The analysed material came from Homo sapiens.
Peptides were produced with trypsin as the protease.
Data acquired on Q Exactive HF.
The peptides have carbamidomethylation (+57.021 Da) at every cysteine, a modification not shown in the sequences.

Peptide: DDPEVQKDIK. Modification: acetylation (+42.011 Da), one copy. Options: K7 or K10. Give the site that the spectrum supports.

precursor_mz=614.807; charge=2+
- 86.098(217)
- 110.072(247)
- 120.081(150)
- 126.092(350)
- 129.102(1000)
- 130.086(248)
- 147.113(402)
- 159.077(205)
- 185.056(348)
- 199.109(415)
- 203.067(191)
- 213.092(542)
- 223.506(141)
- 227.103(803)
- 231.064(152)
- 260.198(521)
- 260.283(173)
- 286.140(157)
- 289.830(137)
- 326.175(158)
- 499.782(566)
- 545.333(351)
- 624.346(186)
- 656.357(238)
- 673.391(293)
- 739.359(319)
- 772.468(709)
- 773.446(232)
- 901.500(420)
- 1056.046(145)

K7 is the modified position, so the peptide reads DDPEVQK(ac)DIK. Judged by y1 at 147.113 and y2 at 260.198, the fit is to K7 and not to K10.

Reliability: 99%
Assignments: {"86.098": "L/I immonium", "126.092": "K(ac)-NH3 immonium", "129.102": "y1-H2O", "130.086": "y1-NH3", "147.113": "y1", "199.109": "internal PE-CO", "203.067": "a2", "227.103": "internal PE", "231.064": "b2", "260.198": "y2", "286.140": "internal K(ac)D", "326.175": "internal PEV", "499.782": "y8++", "545.333": "y4", "656.357": "y5-NH3", "673.391": "y5", "772.468": "y6", "901.500": "y7"}